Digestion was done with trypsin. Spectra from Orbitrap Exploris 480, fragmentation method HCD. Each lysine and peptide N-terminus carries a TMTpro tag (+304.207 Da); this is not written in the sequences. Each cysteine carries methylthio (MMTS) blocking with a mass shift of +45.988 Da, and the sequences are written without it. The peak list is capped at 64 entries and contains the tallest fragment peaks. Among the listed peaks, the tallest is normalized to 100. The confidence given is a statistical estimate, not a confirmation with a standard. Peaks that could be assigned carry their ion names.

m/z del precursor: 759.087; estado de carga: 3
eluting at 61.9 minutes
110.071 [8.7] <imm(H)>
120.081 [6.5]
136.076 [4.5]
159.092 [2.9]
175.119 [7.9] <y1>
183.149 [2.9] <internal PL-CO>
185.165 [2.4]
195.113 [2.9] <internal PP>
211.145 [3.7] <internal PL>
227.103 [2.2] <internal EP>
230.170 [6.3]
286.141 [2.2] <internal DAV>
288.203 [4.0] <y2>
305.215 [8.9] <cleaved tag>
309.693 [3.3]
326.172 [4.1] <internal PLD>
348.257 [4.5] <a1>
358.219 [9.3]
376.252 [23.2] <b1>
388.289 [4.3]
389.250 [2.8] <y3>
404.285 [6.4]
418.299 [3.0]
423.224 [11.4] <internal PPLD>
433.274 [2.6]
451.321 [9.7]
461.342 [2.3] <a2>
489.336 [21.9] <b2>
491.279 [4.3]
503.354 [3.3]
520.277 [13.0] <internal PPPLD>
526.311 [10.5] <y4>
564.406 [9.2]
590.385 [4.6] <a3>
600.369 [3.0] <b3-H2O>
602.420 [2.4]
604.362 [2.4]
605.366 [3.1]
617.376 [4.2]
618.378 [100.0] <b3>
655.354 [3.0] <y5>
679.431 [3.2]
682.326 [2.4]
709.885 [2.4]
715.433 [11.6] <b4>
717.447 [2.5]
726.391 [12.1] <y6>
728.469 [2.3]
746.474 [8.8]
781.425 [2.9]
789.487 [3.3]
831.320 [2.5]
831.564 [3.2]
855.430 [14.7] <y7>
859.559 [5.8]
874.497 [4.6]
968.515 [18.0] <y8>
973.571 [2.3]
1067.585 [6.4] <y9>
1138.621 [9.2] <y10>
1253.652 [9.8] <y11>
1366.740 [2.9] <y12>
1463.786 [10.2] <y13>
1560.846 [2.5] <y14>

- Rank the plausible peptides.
  - AIEPPPLDAVIEAEHTLR | 0.99

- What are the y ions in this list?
  y1, y2, y3, y4, y5, y6, y7, y8, y9, y10, y11, y12, y13 and y14.

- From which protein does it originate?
  ATP-dependent RNA helicase A (DHX9, Q08211), residues 820 to 837.